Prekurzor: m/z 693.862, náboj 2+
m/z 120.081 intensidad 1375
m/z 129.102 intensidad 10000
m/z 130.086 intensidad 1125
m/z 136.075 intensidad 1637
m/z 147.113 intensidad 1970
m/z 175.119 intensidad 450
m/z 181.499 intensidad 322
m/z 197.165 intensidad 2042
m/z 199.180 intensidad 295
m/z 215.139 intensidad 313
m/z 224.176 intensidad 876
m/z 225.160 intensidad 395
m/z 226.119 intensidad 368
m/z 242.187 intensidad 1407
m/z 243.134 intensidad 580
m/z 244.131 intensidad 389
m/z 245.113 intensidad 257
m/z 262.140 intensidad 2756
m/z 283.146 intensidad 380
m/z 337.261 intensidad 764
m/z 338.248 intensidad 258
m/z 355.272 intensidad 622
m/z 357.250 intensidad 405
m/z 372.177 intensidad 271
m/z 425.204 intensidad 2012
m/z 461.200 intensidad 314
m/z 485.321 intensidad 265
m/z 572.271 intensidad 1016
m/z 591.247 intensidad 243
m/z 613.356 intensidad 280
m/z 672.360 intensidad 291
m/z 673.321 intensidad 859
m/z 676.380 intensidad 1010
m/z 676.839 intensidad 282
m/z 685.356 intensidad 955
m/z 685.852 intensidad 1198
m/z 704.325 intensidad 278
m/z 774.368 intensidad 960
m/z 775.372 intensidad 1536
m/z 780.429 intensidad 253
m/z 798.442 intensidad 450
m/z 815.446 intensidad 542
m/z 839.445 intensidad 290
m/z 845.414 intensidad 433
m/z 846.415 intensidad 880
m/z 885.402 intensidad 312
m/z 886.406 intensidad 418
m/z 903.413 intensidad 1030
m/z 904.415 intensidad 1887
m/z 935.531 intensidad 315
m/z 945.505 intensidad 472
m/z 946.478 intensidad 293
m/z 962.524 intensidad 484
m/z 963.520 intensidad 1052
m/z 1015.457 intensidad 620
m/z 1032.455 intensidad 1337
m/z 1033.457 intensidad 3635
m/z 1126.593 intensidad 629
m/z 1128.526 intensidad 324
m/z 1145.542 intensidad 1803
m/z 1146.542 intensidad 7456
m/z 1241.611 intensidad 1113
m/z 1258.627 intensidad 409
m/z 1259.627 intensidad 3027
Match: KLLEETTFYDK (very high)
Mods: none | Formula: C64H99N13O21 | Monoisotopic mass: 1385.7078 Da | Cleavages seen: 10 of 10 | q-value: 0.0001 | Source protein: Uncharacterized protein (KIW84_042323, A0A9D4XFB2) | Residues the ladder does not order: none
Peaks accounted for:
m/z 120.081 intensidad 1375 (immonium F)
m/z 129.102 intensidad 10000 (y1-H2O)
m/z 130.086 intensidad 1125 (y1-NH3)
m/z 136.075 intensidad 1637 (immonium Y)
m/z 147.113 intensidad 1970 (y1)
m/z 175.119 intensidad 450 (unassigned)
m/z 181.499 intensidad 322 (unassigned)
m/z 197.165 intensidad 2042 (unassigned)
m/z 199.180 intensidad 295 (unassigned)
m/z 215.139 intensidad 313 (unassigned)
m/z 224.176 intensidad 876 (b2-H2O)
m/z 225.160 intensidad 395 (b2-NH3)
m/z 226.119 intensidad 368 (unassigned)
m/z 242.187 intensidad 1407 (b2)
m/z 243.134 intensidad 580 (unassigned)
m/z 244.131 intensidad 389 (y2-H2O)
m/z 245.113 intensidad 257 (y2-NH3)
m/z 262.140 intensidad 2756 (y2)
m/z 283.146 intensidad 380 (unassigned)
m/z 337.261 intensidad 764 (b3-H2O)
m/z 338.248 intensidad 258 (b3-NH3)
m/z 355.272 intensidad 622 (b3)
m/z 357.250 intensidad 405 (unassigned)
m/z 372.177 intensidad 271 (int(LEE))
m/z 425.204 intensidad 2012 (y3)
m/z 461.200 intensidad 314 (unassigned)
m/z 485.321 intensidad 265 (unassigned)
m/z 572.271 intensidad 1016 (y4)
m/z 591.247 intensidad 243 (unassigned)
m/z 613.356 intensidad 280 (b5)
m/z 672.360 intensidad 291 (unassigned)
m/z 673.321 intensidad 859 (y5)
m/z 676.380 intensidad 1010 (unassigned)
m/z 676.839 intensidad 282 (unassigned)
m/z 685.356 intensidad 955 (precursor-NH3++)
m/z 685.852 intensidad 1198 (precursor-NH3++ 13C)
m/z 704.325 intensidad 278 (unassigned)
m/z 774.368 intensidad 960 (y6)
m/z 775.372 intensidad 1536 (unassigned)
m/z 780.429 intensidad 253 (unassigned)
m/z 798.442 intensidad 450 (unassigned)
m/z 815.446 intensidad 542 (b7)
m/z 839.445 intensidad 290 (unassigned)
m/z 845.414 intensidad 433 (unassigned)
m/z 846.415 intensidad 880 (unassigned)
m/z 885.402 intensidad 312 (y7-H2O)
m/z 886.406 intensidad 418 (unassigned)
m/z 903.413 intensidad 1030 (y7)
m/z 904.415 intensidad 1887 (unassigned)
m/z 935.531 intensidad 315 (unassigned)
m/z 945.505 intensidad 472 (unassigned)
m/z 946.478 intensidad 293 (unassigned)
m/z 962.524 intensidad 484 (b8)
m/z 963.520 intensidad 1052 (unassigned)
m/z 1015.457 intensidad 620 (unassigned)
m/z 1032.455 intensidad 1337 (y8)
m/z 1033.457 intensidad 3635 (unassigned)
m/z 1126.593 intensidad 629 (unassigned)
m/z 1128.526 intensidad 324 (unassigned)
m/z 1145.542 intensidad 1803 (y9)
m/z 1146.542 intensidad 7456 (unassigned)
m/z 1241.611 intensidad 1113 (unassigned)
m/z 1258.627 intensidad 409 (y10)
m/z 1259.627 intensidad 3027 (unassigned)

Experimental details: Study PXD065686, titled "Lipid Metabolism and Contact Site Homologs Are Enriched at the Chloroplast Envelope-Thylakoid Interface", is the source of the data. Taxon: Lathyrus oleraceus. Sample details: material: chloroplast membrane fraction; extract: sucrose gradient membrane fraction, in-gel tryptic digest. Digestion of the proteins employed trypsin. Recorded on Orbitrap Eclipse.